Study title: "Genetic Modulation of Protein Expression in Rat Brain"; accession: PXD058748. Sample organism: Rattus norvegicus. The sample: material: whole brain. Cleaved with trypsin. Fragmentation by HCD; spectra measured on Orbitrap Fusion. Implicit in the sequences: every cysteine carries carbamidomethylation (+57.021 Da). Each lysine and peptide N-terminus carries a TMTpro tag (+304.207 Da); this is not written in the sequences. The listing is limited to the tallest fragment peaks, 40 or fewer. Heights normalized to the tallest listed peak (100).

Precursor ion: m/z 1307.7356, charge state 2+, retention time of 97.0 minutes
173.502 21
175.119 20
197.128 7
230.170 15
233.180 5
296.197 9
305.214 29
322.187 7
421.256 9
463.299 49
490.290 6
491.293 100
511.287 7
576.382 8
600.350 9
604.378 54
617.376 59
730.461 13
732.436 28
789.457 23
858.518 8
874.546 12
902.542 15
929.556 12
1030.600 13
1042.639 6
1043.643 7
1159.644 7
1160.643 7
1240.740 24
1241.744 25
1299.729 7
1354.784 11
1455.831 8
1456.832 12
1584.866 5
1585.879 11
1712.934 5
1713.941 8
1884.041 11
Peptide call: WIQGLQETNPTLAQIPVVFR (99%)
Chemical formula: C115[13C]7H193N29[15N]2O32
Monoisotopic mass: 2613.4603 Da
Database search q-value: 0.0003
Marked peaks: 175.119 = y1+ | 197.128 = int(PV) | 296.197 = int(PVV) | 305.214 = tag ion | 322.187 = y2+ | 421.256 = y3+ | 463.299 = a1+ | 491.293 = b1+ | 511.287 = int(PTLAQ) | 576.382 = a2+ | 600.350 = y5-NH3+ | 604.378 = b2+ | 617.376 = y5+ | 730.461 = y6+ | 732.436 = b3+ | 789.457 = b4+ | 858.518 = y7+ | 874.546 = a5+ | 902.542 = b5+ | 929.556 = y8+ | 1030.600 = b6+ | 1042.639 = y9+ | 1043.643 = y9+ isotope | 1159.644 = b7+ | 1160.643 = b7+ isotope | 1240.740 = y11+ | 1241.744 = y11+ isotope | 1354.784 = y12+ | 1455.831 = y13+ | 1456.832 = y13+ isotope | 1584.866 = y14+ | 1712.934 = y15+ | 1713.941 = y15+ isotope